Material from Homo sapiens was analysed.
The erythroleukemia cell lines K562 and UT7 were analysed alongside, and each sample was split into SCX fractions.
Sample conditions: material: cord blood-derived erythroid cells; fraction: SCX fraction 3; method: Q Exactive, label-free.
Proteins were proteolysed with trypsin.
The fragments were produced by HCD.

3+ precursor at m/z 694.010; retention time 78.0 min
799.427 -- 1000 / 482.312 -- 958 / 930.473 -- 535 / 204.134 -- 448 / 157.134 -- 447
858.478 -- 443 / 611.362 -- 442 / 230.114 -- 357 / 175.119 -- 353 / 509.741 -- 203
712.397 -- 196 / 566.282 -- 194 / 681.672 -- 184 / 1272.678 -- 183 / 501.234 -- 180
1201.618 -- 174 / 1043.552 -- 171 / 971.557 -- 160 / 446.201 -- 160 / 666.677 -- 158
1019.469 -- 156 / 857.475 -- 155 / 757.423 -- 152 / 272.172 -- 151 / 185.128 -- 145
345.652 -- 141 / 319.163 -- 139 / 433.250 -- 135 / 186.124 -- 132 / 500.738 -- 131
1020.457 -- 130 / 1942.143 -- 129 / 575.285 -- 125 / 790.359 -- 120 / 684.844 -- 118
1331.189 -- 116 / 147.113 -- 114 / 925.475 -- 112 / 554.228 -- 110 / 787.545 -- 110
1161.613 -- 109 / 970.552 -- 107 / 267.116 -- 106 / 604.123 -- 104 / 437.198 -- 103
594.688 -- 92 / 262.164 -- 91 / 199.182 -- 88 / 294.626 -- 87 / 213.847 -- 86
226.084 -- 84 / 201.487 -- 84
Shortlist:
1. QNAEQHVTQLMSTEPLPR isolated at M+1 [very weak]
2. QN(+0.98)AEQHVTQLMSTEPLPR [very weak]
3. QNAEQ(+0.98)HVTQLMSTEPLPR [very weak]
4. Q(+0.98)NAEQHVTQLMSTEPLPR [very weak]
Protein: Inner centromere protein (INCENP, Q9NQS7)
Species: Homo sapiens
Interpreted peaks (first sequence):
y1 175.119
b2-NH3 226.084
TQ internal 230.114
y2 272.172
b6-H2O++ 345.652
b8-NH3++ 446.201
y4 482.312
b9-H2O++ 509.741
b5-NH3 554.228
b10-H2O++ 566.282
b10++ 575.285
y5 611.362
y6 712.397
b7-NH3 790.359
y7 799.427
y8 930.473
b9-NH3 1019.469
y9 1043.552
y11 1272.678